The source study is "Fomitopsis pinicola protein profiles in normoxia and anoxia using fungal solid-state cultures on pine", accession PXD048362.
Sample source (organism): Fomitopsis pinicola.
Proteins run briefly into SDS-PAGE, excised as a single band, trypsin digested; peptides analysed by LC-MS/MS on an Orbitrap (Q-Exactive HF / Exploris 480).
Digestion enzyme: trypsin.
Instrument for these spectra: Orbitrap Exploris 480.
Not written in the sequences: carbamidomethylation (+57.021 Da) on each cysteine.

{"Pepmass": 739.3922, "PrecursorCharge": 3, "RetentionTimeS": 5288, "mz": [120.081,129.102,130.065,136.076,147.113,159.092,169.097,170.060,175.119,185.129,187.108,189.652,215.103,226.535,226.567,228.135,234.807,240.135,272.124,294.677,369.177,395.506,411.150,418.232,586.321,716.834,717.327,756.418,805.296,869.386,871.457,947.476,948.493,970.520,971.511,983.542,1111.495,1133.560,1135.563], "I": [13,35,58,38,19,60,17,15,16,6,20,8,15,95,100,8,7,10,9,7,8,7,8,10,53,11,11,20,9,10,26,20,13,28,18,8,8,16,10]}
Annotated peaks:
- 147.113: y1 +K
- 418.232: y4 +AEA
- 586.321: y6 +PA
- 756.418: y8 +GL
- 871.457: y9 +D
- 970.520: y10 +V
- 947.476: b8
- 1133.560: b9 +W
- 129.102: y1-H2O
- 240.135: int(PAA)
- 272.124: int(VDG)
- 369.177: int(PAAE)
- 136.076: Y immonium
- 159.092: W immonium
Candidate sequences:
* IKEDYALNWLVDGLPAAEAK [90%]
Modified residues: none; Theoretical neutral mass: 2215.1525 Da; Matched intensity: 41%; Backbone bonds with an ion: 8 of 19; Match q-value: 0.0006; Protein match: Transmembrane 9 superfamily member (FOMPIDRAFT_136826, S8G442); Measured neutral mass: 2215.155 Da; Residues whose order the peaks leave open: I1-N8, G13-L14, P15-A16, A17-A19